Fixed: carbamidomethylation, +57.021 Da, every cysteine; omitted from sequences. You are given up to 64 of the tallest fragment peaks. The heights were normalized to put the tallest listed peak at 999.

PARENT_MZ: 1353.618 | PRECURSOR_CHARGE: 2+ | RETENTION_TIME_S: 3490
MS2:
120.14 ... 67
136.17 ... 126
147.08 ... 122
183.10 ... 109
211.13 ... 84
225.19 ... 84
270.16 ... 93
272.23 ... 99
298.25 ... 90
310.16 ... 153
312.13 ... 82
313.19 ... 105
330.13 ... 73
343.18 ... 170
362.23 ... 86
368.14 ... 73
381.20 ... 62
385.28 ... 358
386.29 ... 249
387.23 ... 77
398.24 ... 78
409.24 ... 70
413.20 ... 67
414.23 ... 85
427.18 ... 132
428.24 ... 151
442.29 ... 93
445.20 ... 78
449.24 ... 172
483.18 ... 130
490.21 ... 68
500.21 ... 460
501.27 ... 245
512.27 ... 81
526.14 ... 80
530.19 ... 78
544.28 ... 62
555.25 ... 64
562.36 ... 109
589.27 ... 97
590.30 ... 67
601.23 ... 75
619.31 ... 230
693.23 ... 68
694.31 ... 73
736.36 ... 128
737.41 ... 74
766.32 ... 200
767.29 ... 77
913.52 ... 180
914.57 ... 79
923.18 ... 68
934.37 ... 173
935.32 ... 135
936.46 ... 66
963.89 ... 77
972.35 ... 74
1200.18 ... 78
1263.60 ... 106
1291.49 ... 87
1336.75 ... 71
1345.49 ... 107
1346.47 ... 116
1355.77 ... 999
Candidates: {"RLDDVYGDRNLFCSCVPISEYQ": "90%"}
Bond coverage: 8 of 21; Protein: Glycine dehydrogenase (decarboxylating) (gcvP, Q8XD33); Residues: 936-957; Neutral mass: 2705.221 Da
Labelled peaks: immonium F 120.14, immonium Y 136.17, y1 147.08, b2 270.16, y2 310.16, b3-NH3 368.14, b3 385.28, b4-NH3 483.18, b4 500.21, y4 526.14, y6 736.36, y6 M+1 737.41, b8 934.37, y16-H2O(2+) 963.89

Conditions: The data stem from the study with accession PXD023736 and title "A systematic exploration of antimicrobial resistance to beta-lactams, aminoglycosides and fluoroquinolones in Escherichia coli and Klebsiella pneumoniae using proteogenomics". Sample from Escherichia coli. Sample conditions: material: cell pellet; medium: Mueller-Hinton II broth; time: overnight culture. Digested with trypsin. Instrument and fragmentation method: Orbitrap Fusion Lumos, HCD. Low-resolution MS/MS; allow 0.5 m/z on fragment masses.